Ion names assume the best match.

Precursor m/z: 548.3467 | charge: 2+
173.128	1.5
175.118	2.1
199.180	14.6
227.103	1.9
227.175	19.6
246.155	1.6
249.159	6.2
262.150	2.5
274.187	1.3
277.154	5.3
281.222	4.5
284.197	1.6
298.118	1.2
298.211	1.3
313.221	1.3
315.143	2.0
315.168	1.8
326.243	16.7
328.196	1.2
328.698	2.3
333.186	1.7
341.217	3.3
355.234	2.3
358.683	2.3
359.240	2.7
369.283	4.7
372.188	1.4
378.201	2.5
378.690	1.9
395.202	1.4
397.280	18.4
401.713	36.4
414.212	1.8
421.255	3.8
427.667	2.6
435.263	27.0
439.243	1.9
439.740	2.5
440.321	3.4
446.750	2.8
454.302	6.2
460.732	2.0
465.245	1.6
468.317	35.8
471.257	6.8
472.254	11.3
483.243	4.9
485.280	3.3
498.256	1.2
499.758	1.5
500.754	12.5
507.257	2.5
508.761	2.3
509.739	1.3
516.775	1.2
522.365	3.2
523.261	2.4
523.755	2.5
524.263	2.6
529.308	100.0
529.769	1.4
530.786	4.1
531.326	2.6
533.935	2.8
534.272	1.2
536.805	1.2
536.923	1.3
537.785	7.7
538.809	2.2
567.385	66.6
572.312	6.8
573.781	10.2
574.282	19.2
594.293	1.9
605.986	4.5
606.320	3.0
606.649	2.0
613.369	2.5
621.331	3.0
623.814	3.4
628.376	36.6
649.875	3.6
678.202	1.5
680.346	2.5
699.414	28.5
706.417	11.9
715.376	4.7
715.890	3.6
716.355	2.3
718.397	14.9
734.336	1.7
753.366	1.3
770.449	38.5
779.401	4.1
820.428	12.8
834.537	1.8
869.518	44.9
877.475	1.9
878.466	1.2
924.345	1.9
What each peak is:
m/z 175.12: y1
m/z 262.15: y2
m/z 333.19: y3
m/z 529.31: y5
m/z 628.38: y6
m/z 699.41: y7
m/z 770.45: y8
m/z 869.52: y9
m/z 435.26: y9++
m/z 227.18: b2
m/z 326.24: b3
m/z 397.28: b4
m/z 468.32: b5
m/z 567.39: b6
m/z 834.54: b9
m/z 199.18: a2
m/z 369.28: a4
m/z 440.32: a5
m/z 284.20: int(LVA)
m/z 341.22: int(VAAV)
m/z 355.23: int(LVAA)
Hits: {"ILVAAVPVASR": "very strong, 99%"}
Formula: C50H90N14O13
Mass error: -2.1 ppm
Bond coverage: 8 of 10
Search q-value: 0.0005
Residues the ladder does not order: P7-V8

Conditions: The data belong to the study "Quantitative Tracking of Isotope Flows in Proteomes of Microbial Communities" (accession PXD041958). Sample conditions: organism: acid mine drainage microbial community; material: biofilm; time: time point 0; setting: laboratory bioreactor, 40 °C, aerobic. Cleavage enzyme: trypsin. Acquired on LTQ Orbitrap Velos with CID.